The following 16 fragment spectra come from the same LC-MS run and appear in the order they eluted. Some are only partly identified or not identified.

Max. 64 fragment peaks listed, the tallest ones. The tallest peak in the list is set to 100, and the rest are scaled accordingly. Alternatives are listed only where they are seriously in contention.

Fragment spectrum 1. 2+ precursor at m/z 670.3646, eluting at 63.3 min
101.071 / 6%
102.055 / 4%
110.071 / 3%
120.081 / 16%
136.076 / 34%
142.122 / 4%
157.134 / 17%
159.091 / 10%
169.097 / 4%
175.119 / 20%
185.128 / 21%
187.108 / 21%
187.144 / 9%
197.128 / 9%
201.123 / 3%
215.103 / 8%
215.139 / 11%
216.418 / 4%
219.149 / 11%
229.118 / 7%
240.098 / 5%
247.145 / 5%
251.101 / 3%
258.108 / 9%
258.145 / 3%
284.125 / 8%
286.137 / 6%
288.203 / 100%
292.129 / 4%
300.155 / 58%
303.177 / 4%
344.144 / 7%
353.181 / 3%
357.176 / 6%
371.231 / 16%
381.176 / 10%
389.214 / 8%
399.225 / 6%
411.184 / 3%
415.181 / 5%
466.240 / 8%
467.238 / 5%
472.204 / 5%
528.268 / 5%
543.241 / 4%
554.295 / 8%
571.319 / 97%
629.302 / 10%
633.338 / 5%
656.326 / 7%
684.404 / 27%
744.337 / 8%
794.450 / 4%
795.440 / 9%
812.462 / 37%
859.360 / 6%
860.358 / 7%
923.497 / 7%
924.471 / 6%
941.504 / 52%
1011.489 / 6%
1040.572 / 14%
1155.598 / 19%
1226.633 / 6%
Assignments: none
Candidate: no peptide assigned

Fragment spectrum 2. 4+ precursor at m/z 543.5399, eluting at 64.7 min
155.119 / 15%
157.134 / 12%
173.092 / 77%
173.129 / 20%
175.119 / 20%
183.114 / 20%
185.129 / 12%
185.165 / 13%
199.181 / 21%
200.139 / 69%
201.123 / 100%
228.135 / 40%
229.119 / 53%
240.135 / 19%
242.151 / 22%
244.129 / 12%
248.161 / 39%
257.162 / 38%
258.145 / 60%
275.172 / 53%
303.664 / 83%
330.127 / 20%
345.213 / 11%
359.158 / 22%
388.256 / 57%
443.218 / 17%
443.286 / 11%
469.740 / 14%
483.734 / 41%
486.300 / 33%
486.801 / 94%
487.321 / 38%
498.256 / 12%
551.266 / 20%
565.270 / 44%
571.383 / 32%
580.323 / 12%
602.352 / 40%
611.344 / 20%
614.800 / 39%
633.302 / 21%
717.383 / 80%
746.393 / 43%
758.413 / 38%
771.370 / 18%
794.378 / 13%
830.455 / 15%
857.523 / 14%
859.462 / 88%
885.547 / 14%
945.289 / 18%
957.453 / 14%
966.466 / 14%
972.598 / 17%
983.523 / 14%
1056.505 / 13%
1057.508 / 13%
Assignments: 885.547 y(7) | 443.286 y(7)²⁺ | 972.598 y(8) +S | 486.801 y(8)²⁺ | 173.092 b(2) +TA | 966.466 b(8)-H2O | 483.734 b(8)-H2O²⁺
Candidate: TAYLEKDYQSSQVERLLK
Confidence: low, 55%
Next best: TAADNKNIHYVIIDDVIQK via the M+1 peak (very low, 20%); other (very low, 25%)

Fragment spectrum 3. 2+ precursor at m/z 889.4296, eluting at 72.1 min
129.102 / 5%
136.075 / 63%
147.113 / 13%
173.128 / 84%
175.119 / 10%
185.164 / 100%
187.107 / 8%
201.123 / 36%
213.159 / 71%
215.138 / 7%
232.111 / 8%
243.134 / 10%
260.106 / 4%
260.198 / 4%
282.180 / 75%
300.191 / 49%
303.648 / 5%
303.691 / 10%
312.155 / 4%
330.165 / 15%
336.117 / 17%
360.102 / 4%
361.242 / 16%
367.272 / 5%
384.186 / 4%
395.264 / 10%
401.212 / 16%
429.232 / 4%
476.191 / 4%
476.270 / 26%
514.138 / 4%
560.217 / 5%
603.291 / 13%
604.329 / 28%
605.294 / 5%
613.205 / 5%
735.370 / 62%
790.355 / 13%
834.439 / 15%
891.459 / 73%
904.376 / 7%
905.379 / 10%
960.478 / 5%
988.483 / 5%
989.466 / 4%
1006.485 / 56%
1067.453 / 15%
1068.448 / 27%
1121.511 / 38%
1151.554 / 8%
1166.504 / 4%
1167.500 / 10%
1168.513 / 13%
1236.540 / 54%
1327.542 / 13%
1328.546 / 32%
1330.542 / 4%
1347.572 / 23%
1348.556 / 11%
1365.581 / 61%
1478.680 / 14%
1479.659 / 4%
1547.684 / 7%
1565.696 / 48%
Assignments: none
Candidate: unidentified

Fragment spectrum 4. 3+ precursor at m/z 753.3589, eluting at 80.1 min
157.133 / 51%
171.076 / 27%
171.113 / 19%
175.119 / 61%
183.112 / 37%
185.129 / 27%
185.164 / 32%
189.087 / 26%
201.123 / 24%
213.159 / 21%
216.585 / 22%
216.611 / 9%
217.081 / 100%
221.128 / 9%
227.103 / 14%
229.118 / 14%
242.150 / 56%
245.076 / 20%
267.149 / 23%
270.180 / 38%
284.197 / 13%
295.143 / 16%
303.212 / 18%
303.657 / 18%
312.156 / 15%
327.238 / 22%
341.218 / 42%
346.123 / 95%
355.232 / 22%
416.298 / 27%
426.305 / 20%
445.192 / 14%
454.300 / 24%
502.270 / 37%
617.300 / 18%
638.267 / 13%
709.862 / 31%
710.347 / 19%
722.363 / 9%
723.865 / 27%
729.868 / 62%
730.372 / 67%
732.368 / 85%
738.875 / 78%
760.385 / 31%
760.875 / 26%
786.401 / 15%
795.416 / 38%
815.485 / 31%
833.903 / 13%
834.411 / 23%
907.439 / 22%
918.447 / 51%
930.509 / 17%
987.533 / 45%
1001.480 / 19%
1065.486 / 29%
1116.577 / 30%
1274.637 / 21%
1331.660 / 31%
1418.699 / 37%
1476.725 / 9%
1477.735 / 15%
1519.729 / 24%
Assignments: none
Candidate: no reliable match

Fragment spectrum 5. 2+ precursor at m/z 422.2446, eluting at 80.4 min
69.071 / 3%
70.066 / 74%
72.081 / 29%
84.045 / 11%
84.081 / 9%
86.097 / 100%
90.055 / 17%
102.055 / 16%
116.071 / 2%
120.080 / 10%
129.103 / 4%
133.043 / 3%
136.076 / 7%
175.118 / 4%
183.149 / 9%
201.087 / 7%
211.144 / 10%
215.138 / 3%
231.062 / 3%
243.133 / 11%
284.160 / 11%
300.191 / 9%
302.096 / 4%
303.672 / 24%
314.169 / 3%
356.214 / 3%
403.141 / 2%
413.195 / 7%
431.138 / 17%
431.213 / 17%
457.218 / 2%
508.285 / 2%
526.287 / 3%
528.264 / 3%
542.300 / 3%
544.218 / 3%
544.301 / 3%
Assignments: 90.055 y(1) +A | 300.191 y(3) +PI | 431.213 b(4) | 544.301 b(5) +I | 284.160 b(3)-H2O | 526.287 b(5)-H2O | 183.149 IP-CO internal | 211.144 IP internal | 215.138 TI internal | 243.133 IE internal | 70.066 imm(P) | 84.045 imm(E-H2O) | 86.097 imm(L/I) | 102.055 imm(E)
Candidate: STIEIPIA
Confidence: very low, 25%
Next best: other (moderate, 75%)

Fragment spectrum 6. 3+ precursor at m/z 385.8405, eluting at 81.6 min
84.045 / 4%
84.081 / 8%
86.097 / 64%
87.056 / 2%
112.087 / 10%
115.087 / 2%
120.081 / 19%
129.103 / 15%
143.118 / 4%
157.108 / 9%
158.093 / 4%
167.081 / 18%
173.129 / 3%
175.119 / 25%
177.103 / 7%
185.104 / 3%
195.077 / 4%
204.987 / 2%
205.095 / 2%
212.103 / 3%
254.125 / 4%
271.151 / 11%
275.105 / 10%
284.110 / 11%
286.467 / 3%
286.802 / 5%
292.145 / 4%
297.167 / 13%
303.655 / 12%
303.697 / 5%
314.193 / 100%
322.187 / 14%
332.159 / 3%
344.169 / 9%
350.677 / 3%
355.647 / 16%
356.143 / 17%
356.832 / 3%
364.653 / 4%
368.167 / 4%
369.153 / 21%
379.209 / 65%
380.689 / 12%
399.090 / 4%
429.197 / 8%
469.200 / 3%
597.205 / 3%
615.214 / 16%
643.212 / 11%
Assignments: none
Candidate: no peptide assigned

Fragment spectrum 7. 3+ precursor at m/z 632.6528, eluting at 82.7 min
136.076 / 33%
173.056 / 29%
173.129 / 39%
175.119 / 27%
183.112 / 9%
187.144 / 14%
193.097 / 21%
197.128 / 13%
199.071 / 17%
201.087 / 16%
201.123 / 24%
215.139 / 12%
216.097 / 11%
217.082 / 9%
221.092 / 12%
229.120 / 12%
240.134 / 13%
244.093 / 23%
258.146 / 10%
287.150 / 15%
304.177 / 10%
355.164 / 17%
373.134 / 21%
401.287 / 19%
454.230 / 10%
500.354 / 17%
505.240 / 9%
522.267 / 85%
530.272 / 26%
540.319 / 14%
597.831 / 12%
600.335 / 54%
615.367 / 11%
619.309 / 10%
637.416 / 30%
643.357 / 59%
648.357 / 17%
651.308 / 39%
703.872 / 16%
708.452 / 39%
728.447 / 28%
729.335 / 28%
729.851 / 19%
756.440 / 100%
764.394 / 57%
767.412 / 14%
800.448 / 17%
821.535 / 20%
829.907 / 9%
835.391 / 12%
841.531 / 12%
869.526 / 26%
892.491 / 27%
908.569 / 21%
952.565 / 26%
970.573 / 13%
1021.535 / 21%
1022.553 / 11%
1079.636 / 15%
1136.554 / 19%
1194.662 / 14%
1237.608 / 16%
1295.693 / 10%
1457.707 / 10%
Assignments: none
Candidate: not identified
Seems to contain ions of: FRPELLITVGYTDEKIEPSYR (4+, m/z 632.33): 175.119 y(1) | 304.177 b(2) | 522.267 y(4) | 530.272 b(4) | 643.357 b(5) | 651.308 y(5) | 756.440 b(6) | 764.394 y(6) | 869.526 b(7) | 892.491 y(7) | 970.573 b(8) | 1021.535 y(8) | 1136.554 y(9) | 1237.608 y(10)

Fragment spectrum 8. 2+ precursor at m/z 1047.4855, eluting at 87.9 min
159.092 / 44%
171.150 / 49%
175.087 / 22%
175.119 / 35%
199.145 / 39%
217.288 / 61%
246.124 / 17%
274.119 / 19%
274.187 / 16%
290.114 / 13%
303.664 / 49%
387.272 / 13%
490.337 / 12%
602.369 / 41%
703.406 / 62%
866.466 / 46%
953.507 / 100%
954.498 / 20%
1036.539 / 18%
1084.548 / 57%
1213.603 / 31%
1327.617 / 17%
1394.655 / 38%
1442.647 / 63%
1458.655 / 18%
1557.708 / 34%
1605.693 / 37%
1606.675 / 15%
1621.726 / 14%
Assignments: none
Candidate: unidentified

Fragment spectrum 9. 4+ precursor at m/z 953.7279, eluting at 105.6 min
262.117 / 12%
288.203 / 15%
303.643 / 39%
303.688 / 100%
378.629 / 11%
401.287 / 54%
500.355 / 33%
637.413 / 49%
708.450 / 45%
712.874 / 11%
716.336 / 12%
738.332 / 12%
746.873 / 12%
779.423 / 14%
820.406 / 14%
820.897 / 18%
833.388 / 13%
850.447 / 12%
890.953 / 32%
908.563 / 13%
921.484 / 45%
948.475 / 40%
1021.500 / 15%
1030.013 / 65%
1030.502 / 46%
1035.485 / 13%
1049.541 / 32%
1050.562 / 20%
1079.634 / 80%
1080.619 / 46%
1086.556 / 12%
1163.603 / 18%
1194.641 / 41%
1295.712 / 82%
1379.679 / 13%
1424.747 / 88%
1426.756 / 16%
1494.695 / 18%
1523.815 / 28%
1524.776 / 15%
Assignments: none
Candidate: none found

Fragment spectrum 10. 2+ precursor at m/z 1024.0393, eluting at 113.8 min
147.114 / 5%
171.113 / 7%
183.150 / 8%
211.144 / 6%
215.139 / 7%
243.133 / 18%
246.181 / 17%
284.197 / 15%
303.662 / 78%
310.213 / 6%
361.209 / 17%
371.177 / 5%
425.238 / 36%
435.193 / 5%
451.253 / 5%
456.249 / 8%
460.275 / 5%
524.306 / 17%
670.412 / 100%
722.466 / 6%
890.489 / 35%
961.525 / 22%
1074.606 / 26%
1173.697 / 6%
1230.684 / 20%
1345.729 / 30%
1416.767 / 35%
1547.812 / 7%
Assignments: none
Candidate: unassigned

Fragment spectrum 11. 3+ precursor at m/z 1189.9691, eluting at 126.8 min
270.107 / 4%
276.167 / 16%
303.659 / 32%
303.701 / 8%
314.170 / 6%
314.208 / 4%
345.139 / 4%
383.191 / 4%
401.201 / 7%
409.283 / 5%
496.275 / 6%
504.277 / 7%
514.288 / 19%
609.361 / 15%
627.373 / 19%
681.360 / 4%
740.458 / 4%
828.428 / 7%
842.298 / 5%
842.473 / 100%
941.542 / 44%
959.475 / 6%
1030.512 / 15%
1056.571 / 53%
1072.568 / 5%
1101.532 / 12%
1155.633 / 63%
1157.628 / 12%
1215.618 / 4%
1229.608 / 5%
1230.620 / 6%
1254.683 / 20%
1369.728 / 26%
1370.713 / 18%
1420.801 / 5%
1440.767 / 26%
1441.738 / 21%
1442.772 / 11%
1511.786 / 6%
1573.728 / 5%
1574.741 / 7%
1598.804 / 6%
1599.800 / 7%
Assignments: none
Candidate: not identified

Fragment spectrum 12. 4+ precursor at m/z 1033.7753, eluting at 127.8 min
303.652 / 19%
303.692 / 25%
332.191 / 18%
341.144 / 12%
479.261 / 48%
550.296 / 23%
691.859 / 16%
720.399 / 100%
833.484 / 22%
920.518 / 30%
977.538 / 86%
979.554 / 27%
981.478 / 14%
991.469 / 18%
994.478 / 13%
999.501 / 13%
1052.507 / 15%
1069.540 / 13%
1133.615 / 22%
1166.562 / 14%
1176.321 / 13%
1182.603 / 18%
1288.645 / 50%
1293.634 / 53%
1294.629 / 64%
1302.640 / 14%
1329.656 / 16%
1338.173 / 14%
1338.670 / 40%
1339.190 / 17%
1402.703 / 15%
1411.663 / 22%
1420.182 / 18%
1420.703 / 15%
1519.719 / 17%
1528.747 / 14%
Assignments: none
Candidate: no confident match

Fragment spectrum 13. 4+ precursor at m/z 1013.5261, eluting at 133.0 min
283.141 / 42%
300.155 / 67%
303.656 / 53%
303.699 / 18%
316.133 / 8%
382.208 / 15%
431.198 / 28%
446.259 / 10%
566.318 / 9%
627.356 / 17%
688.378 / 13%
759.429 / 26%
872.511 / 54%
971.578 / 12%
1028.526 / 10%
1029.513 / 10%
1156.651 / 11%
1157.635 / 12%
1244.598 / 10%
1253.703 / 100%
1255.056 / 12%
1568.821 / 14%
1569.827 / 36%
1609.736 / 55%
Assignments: none
Candidate: unidentified

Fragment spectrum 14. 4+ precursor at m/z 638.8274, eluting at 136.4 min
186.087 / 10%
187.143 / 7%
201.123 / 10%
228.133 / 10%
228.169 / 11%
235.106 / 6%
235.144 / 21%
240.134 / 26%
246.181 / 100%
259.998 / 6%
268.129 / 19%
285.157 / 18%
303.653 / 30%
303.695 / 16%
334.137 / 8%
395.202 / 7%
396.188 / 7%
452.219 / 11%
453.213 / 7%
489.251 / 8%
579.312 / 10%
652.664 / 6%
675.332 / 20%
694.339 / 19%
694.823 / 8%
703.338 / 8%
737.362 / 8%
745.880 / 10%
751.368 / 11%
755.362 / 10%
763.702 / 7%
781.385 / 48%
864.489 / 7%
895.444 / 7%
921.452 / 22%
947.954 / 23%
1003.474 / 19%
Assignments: none
Candidate: unassigned

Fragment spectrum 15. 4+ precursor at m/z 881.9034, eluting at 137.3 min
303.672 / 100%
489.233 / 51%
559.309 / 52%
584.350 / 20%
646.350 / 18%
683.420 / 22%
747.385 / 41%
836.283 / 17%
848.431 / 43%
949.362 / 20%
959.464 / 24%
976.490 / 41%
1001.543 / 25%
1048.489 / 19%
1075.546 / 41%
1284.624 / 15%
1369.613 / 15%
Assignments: none
Candidate: unidentified

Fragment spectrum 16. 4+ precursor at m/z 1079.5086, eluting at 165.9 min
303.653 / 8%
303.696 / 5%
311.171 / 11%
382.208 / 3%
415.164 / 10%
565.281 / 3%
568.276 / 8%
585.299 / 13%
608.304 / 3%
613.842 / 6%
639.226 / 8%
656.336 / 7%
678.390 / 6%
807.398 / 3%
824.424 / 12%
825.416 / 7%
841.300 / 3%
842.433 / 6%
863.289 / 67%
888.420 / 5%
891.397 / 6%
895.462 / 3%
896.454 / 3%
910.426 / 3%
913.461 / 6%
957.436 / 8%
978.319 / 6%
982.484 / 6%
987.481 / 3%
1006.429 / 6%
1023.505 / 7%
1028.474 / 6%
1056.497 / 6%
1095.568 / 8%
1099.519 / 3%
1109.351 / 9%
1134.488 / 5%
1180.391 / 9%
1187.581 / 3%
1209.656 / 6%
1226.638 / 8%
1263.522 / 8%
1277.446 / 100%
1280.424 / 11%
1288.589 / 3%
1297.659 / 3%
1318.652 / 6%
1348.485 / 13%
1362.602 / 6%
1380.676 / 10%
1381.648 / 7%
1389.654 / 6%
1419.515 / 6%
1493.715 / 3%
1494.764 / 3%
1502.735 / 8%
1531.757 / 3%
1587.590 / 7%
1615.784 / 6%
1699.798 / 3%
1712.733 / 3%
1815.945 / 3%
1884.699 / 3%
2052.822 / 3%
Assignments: none
Candidate: no reliable match

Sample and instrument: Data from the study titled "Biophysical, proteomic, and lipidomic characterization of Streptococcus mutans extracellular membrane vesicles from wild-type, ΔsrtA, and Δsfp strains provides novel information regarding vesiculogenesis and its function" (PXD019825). Sample source (organism): Streptococcus mutans serotype C. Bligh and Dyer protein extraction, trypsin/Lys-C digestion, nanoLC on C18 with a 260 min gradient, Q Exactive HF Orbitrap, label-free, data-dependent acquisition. Experimental condition: material: cytoplasmic membrane; medium: Terleckyj defined medium; genotype: wild type. The digest was prepared with trypsin. The mass spectrometer was Q Exactive HF.